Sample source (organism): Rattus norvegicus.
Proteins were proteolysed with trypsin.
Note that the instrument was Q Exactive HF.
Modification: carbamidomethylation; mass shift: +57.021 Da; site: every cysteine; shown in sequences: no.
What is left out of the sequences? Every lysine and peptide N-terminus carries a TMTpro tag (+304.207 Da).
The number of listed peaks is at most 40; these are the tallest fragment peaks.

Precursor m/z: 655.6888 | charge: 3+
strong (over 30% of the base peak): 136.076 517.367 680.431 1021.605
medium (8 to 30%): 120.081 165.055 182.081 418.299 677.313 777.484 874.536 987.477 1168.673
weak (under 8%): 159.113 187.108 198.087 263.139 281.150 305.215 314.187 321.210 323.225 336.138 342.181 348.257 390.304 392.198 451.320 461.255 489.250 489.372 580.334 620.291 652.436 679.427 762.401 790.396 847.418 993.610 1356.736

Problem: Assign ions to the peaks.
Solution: y1 +Y = 182.08, y2 +V = 281.15, b1 +L = 418.30, b2 +V = 517.37, b3 +Y = 680.43, b4 +P = 777.48, b5 +P = 874.54, b6 +F = 1021.61, b7 +F = 1168.67, b9 +MG = 1356.74, y2-H2O = 263.14, a1 = 390.30, a2 = 489.37, a3 = 652.44, a6 = 993.61, int(SV-CO) = 159.11, int(SV) = 187.11, int(FMG) = 336.14, int(PPF) = 342.18, int(PFF) = 392.20, int(PPFF) = 489.25, int(PPFFM) = 620.29, int(PPFFMG) = 677.31, immonium F = 120.08, immonium Y = 136.08, cleaved tag = 305.22

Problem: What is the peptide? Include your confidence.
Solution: LVYPPFFMGLGASVY 99%

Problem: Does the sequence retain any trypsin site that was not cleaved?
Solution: No site was missed.

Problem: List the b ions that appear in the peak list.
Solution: b1, b2, b3, b4, b5, b6, b7 and b9.